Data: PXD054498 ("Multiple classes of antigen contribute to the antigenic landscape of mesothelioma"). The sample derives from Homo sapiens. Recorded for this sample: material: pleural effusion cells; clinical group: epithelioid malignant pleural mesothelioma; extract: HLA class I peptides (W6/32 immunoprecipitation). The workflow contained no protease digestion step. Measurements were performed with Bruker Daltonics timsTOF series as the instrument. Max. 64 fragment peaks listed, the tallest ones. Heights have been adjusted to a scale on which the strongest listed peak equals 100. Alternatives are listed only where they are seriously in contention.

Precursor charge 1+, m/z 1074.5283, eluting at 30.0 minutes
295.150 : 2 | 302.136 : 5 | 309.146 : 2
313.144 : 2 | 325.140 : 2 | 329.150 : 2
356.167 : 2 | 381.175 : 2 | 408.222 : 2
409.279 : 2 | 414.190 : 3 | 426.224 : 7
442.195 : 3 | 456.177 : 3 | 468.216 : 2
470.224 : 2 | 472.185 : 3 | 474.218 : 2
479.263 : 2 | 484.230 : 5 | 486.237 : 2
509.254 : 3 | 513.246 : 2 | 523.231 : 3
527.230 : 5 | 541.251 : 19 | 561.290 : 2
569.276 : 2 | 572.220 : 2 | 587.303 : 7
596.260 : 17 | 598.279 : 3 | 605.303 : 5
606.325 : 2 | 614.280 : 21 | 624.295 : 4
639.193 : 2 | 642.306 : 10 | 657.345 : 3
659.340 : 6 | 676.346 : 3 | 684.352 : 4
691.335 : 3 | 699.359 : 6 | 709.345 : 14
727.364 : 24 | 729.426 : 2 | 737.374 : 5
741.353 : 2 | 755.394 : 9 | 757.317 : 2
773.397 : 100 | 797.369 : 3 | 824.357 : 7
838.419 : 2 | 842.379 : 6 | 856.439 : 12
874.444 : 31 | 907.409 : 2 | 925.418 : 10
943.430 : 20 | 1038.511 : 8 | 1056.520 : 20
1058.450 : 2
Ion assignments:
y6 605.30
y7 +A 676.35
y8 +P 773.40
y9 +T 874.44
b3 +AET 302.14
b5 +PA 470.22
b6 +G 527.23
b7 +S 614.28
b8 +L 727.36
b9 +D 842.38
b10 +T 943.43
y6-H2O 587.30
y8-H2O 755.39
y9-H2O 856.44
b7-H2O 596.26
b8-H2O 709.35
b9-H2O 824.36
b10-H2O 925.42
a8 699.36
precursor-H2O 1056.52
internal PAGS 313.14
internal PAGSLD 541.25
Putative peptide: AETPAGSLDTL
Reliability: 0.99
Molecular formula: C45H75N11O19; Theoretical neutral mass: 1073.5241 Da; Bond coverage: 9 of 10; Taxon: Homo sapiens; Measured neutral mass: 1073.521 Da; Residues the ladder does not order: A1-E2